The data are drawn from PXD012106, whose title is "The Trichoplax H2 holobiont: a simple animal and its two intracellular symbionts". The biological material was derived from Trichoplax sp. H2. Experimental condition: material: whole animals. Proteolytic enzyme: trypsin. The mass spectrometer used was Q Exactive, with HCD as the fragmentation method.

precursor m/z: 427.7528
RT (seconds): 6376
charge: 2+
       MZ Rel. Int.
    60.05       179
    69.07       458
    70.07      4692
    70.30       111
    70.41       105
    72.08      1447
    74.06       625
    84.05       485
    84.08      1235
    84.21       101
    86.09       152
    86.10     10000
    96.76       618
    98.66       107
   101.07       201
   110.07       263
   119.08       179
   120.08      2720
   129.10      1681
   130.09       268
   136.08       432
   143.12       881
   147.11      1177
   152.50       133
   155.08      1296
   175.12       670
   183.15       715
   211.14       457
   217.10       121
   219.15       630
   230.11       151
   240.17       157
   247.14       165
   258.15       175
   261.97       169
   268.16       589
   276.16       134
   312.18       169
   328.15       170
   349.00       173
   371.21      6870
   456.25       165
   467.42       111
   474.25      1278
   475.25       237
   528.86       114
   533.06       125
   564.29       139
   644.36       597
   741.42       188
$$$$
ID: IPGIPTEK - almost certain
Modifications: none; Elemental formula: C39H67N9O12; Precursor error: +0.2 ppm; Matched intensity: 75%; Cleavages seen: 6 of 7; From protein: Acyl-CoA dehydrogenase family member 11 (TRIADDRAFT_22230, B3RRY6); Order taken from the database: P5-T6
What each peak is: 70.07 (Imm-P) | 74.06 (Imm-T) | 84.05 (Imm-E-H2O) | 84.08 (Imm-K-NH3) | 86.10 (Imm-L/I) | 129.10 (y1-H2O) | 130.09 (y1-NH3) | 147.11 (y1) | 155.08 (int PG) | 183.15 (a2) | 211.14 (b2) | 240.17 (a3) | 258.15 (y2-H2O) | 268.16 (b3) | 276.16 (y2) | 328.15 (int PTE) | 371.21 (y7^2+) | 456.25 (y4-H2O) | 474.25 (y4) | 644.36 (y6) | 741.42 (y7)